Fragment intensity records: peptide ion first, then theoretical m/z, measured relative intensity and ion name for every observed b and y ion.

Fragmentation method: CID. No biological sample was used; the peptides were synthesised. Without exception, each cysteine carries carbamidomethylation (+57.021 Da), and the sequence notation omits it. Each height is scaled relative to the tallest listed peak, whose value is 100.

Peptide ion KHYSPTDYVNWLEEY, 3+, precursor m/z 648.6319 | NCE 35
182.081; 1 y(1)
311.124; 6 y(2)
415.196; 3 b(7)++
440.166; 4 y(3)
496.727; 4 b(8)++
546.261; 15 b(9)++
553.250; 3 y(4)
603.283; 7 b(10)++
613.309; 1 b(5)
696.323; 16 b(11)++
739.330; 3 y(5)
752.865; 51 b(12)++
817.386; 100 b(13)++
853.373; 6 y(6)
881.907; 83 b(14)++
952.441; 1 y(7)
1115.504; 3 y(8)

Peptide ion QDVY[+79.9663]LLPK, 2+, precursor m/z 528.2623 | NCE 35
244.166; 100 y(2)
343.161; 6 b(3)
357.250; 51 y(3)
406.720; 90 y(6)++
464.233; 3 y(7)++
470.334; 27 y(4)
586.191; 2 b(4)
699.275; 3 b(5)
713.363; 42 y(5)
812.359; 28 b(6)
909.412; 5 b(7)
927.459; 3 y(7)

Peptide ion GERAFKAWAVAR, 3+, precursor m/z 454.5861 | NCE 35
175.119; 5 y(1)
187.071; 10 b(2)
246.156; 5 y(2)
281.143; 2 b(5)++
301.674; 11 y(5)++
337.193; 10 y(6)++
343.172; 5 b(3)
345.224; 52 y(3)
380.709; 61 b(7)++
401.240; 15 y(7)++
414.210; 10 b(4)
416.262; 100 y(4)
473.748; 15 b(8)++
474.774; 3 y(8)++
509.267; 8 b(9)++
510.293; 8 y(9)++
558.801; 5 b(10)++
561.278; 34 b(5)
588.343; 10 y(10)++
594.320; 8 b(11)++
602.341; 75 y(5)
673.378; 84 y(6)
689.373; 48 b(6)
760.410; 15 b(7)

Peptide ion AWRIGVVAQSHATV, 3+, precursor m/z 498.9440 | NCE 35
219.134; 4 y(2)
258.124; 3 b(2)
290.171; 1 y(3)
321.664; 4 y(6)++
342.203; 8 b(6)++
357.182; 21 y(7)++
391.737; 20 b(7)++
406.717; 13 y(8)++
414.225; 4 b(3)
427.230; 37 y(4)
456.251; 1 y(9)++
484.762; 3 y(10)++
491.285; 8 b(9)++
514.262; 16 y(5)
534.801; 4 b(10)++
584.330; 3 b(5)
603.331; 4 b(11)++
619.354; 7 y(12)++
638.849; 14 b(12)++
642.321; 29 y(6)
683.399; 24 b(6)
689.373; 100 b(13)++
712.394; 3 y(13)++
713.358; 28 y(7)
782.467; 17 b(7)
812.426; 5 y(8)
853.504; 4 b(8)

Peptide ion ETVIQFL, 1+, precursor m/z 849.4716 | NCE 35
279.170; 2 y(2)
330.166; 8 b(3)
407.229; 27 y(3)
443.250; 15 b(4)
520.313; 15 y(4)
571.309; 46 b(5)
619.381; 10 y(5)
718.377; 100 b(6)

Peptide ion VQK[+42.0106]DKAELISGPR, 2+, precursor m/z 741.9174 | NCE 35
228.134; 6 b(2)
272.172; 2 y(2)
329.193; 11 y(3)
386.222; 1 y(7)++
398.240; 20 b(3)
416.225; 34 y(4)
421.224; 1 b(7)++
485.788; 5 y(9)++
513.267; 18 b(4)
529.309; 24 y(5)
534.308; 1 b(9)++
543.301; 1 y(10)++
577.824; 5 b(10)++
606.335; 3 b(11)++
628.354; 100 y(11)++
641.362; 7 b(5)
642.393; 40 y(6)
654.862; 3 b(12)++
692.383; 23 y(12)++
712.399; 20 b(6)
771.436; 46 y(7)
841.441; 18 b(7)
842.473; 81 y(8)
954.525; 13 b(8)
970.568; 56 y(9)
1067.609; 25 b(9)
1085.595; 70 y(10)
1154.642; 10 b(10)
1211.663; 3 b(11)
1255.700; 44 y(11)
1308.716; 1 b(12)